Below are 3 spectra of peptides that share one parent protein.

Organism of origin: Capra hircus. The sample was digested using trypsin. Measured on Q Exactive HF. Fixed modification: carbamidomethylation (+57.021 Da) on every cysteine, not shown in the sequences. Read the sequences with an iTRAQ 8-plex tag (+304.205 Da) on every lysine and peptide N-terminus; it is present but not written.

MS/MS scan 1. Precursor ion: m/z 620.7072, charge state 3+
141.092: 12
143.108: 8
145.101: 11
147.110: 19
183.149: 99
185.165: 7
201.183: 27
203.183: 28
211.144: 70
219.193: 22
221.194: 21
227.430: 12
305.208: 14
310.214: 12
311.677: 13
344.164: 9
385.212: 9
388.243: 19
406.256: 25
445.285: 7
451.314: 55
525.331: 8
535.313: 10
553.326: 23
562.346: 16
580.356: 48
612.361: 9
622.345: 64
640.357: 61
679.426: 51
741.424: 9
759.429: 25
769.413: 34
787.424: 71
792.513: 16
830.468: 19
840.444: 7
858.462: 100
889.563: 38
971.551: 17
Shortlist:
- TFSFAIPLVEK - 0.99
Ion assignments: 183.149 [internal IP-CO], 211.144 [internal IP], 388.243 [y4-NH3++], 406.256 [b1+], 445.285 [y5++], 451.314 [y1+], 525.331 [a2+], 535.313 [b2-H2O+], 553.326 [b2+], 562.346 [y2-H2O+], 580.356 [y2+], 612.361 [a3+], 622.345 [b3-H2O+], 640.357 [b3+], 679.426 [y3+], 759.429 [a4+], 769.413 [b4-H2O+], 787.424 [b4+], 792.513 [y4+], 830.468 [a5+], 840.444 [b5-H2O+], 858.462 [b5+], 889.563 [y5+], 971.551 [b6+]

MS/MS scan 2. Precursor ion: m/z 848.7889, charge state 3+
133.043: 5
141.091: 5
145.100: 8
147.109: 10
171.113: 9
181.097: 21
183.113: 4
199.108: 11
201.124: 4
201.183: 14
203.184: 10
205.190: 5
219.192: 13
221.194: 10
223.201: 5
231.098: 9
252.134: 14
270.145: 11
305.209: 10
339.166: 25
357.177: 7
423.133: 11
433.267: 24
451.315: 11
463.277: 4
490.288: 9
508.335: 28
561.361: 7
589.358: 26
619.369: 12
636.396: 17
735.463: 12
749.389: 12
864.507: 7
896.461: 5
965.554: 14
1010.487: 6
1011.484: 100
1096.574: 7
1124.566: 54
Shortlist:
- QGVCFDIPTASVTEVQGK - 0.99
Ion assignments: 133.043 [imm C(cam)], 171.113 [internal PT-CO], 181.097 [internal PT-H2O], 183.113 [internal VT-H2O], 199.108 [internal PT], 201.124 [internal VT], 231.098 [internal TE], 252.134 [internal PTA-H2O], 270.145 [internal PTA], 305.209 [tag ion], 339.166 [internal EVQ-H2O], 357.177 [internal EVQ], 423.133 [internal CFD], 433.267 [b1+], 451.315 [y1+], 490.288 [b2+], 508.335 [y2+], 561.361 [a3+], 589.358 [b3+], 619.369 [y3-NH3+], 636.396 [y3+], 735.463 [y4+], 749.389 [b4+], 864.507 [y5+], 896.461 [b5+], 965.554 [y6+], 1011.484 [b6+], 1096.574 [a7+], 1124.566 [b7+]

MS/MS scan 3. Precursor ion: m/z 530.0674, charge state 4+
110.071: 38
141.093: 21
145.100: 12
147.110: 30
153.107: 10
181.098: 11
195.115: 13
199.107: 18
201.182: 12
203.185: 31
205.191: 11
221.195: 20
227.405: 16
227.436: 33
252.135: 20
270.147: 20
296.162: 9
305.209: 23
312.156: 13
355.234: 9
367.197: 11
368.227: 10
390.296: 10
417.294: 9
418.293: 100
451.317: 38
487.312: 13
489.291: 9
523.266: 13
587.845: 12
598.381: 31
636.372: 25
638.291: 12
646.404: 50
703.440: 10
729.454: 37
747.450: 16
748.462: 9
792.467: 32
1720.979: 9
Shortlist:
- LLDTVPPTAIGHFK - 0.99
Ion assignments: 110.071 [imm H], 181.098 [internal PT-H2O], 199.107 [internal PT], 296.162 [internal PPT], 305.209 [tag ion], 367.197 [internal PPTA], 368.227 [y3++], 390.296 [a1+], 418.293 [b1+], 451.317 [y1+], 587.845 [y8++], 598.381 [y2+], 636.372 [y9++], 646.404 [b3+], 729.454 [b4-H2O+], 747.450 [b4+], 792.467 [y4+]

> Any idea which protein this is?
Nucleolar RNA helicase 2 (DDX21, A0A452DKJ9).

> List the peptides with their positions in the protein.
TFSFAIPLVEK (208-218), LLDTVPPTAIGHFK (553-566), QGVCFDIPTASVTEVQGK (650-667).

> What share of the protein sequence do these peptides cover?
Coverage: 43 of 754 residues, 6%.